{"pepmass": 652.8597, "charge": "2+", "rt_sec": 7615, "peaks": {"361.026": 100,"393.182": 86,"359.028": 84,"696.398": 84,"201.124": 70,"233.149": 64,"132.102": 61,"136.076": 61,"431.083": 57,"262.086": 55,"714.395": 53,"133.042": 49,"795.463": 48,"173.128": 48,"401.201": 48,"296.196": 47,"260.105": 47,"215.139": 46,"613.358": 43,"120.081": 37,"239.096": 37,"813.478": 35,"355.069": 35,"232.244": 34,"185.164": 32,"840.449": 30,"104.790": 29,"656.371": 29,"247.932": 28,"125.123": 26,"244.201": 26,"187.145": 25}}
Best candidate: VTLADITVVC[Carbamidomethyl]TL
Reliability: 99%
Lower-ranked matches: -
PTMs: carbamidomethylation on C10
Monoisotopic mass: 1303.7057 Da
Mass error: -0.7 ppm
Share of listed intensity explained: 57%
Bonds covered: 7 of 11
Protein match: Elongation factor 1-gamma (EEF1G, P26641)
Position in protein: 157-168
Protein's organism: Homo sapiens
Residues whose order the peaks leave open: V1-T2, L3-I6
Marked peaks: y1 (132.102) | imm C(cam) (133.042) | a2 (173.128) | b2 (201.124) | y2-H2O (215.139) | y2 (233.149) | internal VC[Carbamidomethyl] (260.105) | internal C[Carbamidomethyl]T (262.086) | b3-H2O (296.196) | y3 (393.182) | internal TLAD (401.201) | b6 (613.358) | b7-H2O (696.398) | b7 (714.395) | b8-H2O (795.463) | b8 (813.478)

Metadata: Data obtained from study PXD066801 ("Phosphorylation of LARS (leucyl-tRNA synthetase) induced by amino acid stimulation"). The analysed material came from Homo sapiens. The sample: strain: HEK293T; material: cells; genotype: overexpression of FLAG-tagged LARS; extract: anti-FLAG affinity purification, in-gel digest of LARS band. Proteins were proteolysed with trypsin. For these measurements the instrument was Orbitrap Eclipse.